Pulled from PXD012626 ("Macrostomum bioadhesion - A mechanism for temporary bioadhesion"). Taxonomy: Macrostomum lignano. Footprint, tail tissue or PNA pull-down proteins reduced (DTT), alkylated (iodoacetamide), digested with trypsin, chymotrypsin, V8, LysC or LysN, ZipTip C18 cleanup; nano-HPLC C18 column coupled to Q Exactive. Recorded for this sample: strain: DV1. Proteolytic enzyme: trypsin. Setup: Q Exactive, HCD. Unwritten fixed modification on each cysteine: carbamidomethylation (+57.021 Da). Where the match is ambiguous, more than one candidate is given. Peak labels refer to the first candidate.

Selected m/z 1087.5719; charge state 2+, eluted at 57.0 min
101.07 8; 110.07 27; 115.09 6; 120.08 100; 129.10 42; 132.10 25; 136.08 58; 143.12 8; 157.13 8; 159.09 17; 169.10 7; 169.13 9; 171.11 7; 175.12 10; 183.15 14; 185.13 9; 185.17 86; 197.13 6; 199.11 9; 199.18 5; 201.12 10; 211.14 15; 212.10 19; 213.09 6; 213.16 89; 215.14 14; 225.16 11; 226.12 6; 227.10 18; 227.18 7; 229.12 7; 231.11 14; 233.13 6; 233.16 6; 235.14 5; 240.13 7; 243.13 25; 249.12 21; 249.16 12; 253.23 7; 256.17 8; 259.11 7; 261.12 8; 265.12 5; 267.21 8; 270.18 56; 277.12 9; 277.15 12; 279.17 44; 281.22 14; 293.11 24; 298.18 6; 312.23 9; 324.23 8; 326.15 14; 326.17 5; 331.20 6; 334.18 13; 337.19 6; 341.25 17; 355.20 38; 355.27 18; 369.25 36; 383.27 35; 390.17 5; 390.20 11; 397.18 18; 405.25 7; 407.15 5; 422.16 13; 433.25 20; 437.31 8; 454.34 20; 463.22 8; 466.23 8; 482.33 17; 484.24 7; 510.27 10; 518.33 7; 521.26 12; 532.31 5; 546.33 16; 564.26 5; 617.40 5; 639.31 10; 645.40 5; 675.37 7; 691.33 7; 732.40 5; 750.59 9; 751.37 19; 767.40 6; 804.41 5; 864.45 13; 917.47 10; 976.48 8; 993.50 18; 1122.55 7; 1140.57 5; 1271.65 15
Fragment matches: y1 +L (132.10), y2 +F (279.17), y8 (917.47), y11 +PEK (1271.65), b2 +VL (213.16), b3 +V (312.23), b4 +G (369.25), b5 +L (482.33), b6 +Y (645.40), y3-H2O (390.20), a2 (185.17), a4 (341.25), a5 (454.34), a6 (617.40), LVG internal (270.18), PNN internal (326.15), GLY internal (334.18), PEK-H2O internal (337.19), PEK internal (355.20), LVGL internal (383.27), PNNA internal (397.18), YEE internal (422.16), VGLY internal (433.25), GLYE internal (463.22), EPEK internal (484.24), PNNAL internal (510.27), PNNALE internal (639.31), imm(F) (120.08), imm(Y) (136.08)
Interpretation: VLVGLYEEPEKPNNALEFL (prob. 99%)
Chemical formula: C101H156N22O31
Monoisotopic mass: 2173.1307 Da
Explained intensity: 52%
Backbone bonds with an ion: 9 of 18